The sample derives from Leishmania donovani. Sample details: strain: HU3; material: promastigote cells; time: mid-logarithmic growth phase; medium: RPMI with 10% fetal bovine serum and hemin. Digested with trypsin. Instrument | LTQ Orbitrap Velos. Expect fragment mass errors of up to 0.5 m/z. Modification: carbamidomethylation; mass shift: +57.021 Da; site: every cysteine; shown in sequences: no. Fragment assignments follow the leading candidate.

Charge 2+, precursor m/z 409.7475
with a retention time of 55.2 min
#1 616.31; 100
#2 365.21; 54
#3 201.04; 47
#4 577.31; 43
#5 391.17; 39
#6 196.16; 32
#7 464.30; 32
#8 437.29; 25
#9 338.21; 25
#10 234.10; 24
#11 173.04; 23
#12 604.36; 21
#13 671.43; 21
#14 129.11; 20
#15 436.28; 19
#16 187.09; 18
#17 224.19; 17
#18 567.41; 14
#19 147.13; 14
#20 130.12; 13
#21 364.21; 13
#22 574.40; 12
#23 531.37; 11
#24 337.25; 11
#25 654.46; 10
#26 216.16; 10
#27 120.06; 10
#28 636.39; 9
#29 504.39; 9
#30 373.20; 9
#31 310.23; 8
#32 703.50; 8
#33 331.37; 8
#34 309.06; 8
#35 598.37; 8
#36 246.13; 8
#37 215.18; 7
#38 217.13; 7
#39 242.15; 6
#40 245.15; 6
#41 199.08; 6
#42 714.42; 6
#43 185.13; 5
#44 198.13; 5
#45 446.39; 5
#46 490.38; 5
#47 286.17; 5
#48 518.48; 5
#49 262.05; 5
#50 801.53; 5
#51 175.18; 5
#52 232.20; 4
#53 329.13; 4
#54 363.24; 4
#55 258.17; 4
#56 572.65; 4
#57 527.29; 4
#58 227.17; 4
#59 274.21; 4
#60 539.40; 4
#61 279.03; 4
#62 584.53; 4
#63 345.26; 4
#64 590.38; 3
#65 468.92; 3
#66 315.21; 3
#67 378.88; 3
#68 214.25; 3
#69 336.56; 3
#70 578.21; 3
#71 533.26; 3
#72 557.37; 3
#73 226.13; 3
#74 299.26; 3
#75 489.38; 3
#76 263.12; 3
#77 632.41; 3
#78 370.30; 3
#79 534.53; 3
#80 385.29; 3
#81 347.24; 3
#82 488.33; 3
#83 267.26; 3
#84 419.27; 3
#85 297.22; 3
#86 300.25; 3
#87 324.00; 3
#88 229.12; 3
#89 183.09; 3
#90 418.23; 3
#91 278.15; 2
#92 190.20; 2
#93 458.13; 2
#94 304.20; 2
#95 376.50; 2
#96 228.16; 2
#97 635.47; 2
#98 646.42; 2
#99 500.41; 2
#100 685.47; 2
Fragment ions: 129.11 = y1-18, 147.13 = y1, 214.25 = a2, 216.16 = y2-18, 224.19 = b2-18, 234.10 = y2, 242.15 = b2, 337.25 = b3-18, 338.21 = b3-17, 365.21 = y3, 436.28 = b4-18, 437.29 = b4-17, 464.30 = y4, 567.41 = b5-18, 577.31 = y5, 578.21 = y5 M+1, 654.46 = b6-18
Interpretation: QIIVMSK (confidence 99%)
Chemical formula: C36H67N9O10S
Theoretical neutral mass: 817.4732 Da
Mass error: +8.9 ppm
Share of listed intensity explained: 34%
Backbone bonds with an ion: 5 of 6
Species: Leishmania donovani
Measured neutral mass: 817.480 Da